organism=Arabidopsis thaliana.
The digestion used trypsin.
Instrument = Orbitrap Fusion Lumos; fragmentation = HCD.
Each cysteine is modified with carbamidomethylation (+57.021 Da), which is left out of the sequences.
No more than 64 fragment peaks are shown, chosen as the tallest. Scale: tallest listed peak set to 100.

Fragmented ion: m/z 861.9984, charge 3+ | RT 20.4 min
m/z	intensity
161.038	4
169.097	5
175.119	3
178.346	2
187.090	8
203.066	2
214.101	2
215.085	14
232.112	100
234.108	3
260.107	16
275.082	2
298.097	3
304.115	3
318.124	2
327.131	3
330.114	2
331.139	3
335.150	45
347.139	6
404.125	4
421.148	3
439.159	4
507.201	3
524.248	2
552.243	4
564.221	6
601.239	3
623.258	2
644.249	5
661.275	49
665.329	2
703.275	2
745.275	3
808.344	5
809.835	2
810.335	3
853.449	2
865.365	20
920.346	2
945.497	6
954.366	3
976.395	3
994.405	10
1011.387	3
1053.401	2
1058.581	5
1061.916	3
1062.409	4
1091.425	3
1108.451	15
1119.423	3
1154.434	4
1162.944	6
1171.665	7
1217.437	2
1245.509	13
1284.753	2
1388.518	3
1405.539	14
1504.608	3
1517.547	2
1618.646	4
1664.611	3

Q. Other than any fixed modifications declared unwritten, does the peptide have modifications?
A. No, nothing to report.

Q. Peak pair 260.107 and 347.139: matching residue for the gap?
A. The residue mass of serine (S) is 87.032, which matches the gap of 87.032.

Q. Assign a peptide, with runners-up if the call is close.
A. {"CVSDTNCENVCHNEGFPGGDCR": "confident"}

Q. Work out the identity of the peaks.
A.
  175.12 y1
  203.07 internal-SD
  232.11 a2
  260.11 b2
  275.08 internal-NC
  298.10 internal-CH
  304.12 internal-SDT
  318.12 y2-NH3
  327.13 internal-PGGD
  331.14 y6^2
  335.15 y2
  347.14 b3
  404.13 internal-NCE
  507.20 y4
  564.22 y5
  623.26 y11^2
  644.25 y6-NH3
  661.28 y6
  703.28 y12^2
  808.34 y7
  809.84 y14^2
  810.34 y14^2 iso1
  865.37 y8
  954.37 y16^2
  976.40 y9-H2O
  994.41 y9
  1011.39 y17^2
  1053.40 y18-NH3^2
  1061.92 y18^2
  1062.41 y18^2 iso1
  1091.43 y10-NH3
  1108.45 y10
  1119.42 y19^2
  1154.43 y20-NH3^2
  1162.94 y20^2
  1245.51 y11
  1388.52 y12-NH3
  1405.54 y12
  1504.61 y13
  1618.65 y14

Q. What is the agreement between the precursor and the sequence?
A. Error +4.0 ppm vs. calculated m/z 861.9950.

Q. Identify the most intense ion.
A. That's a2 at m/z 232.112, in other words the first 2 residues (CV), charge 1+, minus CO.

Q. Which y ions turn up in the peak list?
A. y1, y2, y4, y5, y6, y7, y8, y9, y10, y11, y12, y13, y14, y16, y17, y18, y19 and y20.

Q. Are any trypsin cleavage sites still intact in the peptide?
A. No site was missed.